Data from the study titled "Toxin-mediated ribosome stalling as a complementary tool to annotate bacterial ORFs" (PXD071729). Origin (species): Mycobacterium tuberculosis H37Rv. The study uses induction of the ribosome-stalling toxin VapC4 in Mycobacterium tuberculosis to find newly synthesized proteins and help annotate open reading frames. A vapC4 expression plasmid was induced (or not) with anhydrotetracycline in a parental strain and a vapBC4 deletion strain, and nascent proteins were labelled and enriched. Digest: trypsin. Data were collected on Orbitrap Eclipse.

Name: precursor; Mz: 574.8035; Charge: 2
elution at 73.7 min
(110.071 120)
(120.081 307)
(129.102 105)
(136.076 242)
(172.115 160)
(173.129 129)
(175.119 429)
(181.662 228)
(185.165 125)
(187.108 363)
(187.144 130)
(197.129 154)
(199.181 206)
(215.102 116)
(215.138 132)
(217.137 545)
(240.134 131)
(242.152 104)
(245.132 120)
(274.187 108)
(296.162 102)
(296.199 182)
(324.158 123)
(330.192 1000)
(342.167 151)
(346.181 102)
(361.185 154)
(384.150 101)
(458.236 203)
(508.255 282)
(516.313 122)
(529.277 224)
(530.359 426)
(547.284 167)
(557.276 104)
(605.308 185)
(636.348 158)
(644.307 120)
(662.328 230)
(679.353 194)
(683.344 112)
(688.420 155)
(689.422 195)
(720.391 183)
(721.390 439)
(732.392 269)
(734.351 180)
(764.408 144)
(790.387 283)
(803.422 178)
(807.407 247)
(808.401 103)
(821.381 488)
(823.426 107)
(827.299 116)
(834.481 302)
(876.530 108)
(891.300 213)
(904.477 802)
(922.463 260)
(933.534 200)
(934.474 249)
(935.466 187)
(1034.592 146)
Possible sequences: {"MITATDLEVR": "99%"}
Mods: none
Molecular formula: C48H85N13O17S
Theoretical neutral mass: 1147.5907 Da
Matched intensity: 19%
Backbone bonds with an ion: 6 of 9
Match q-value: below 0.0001
From protein: Probable macrolide-transport ATP-binding protein ABC transporter (Rv1473, O53164)
Location: 1-10
Taxon: Mycobacterium tuberculosis
Order taken from the database: M1-I2, T5-D6, L7-E8
Assigned peaks:
- 175.119: y1
- 217.137: a2
- 245.132: b2
- 274.187: y2
- 346.181: b3
- 516.313: y4
- 732.392: y6
- 803.422: y7
- 904.477: y8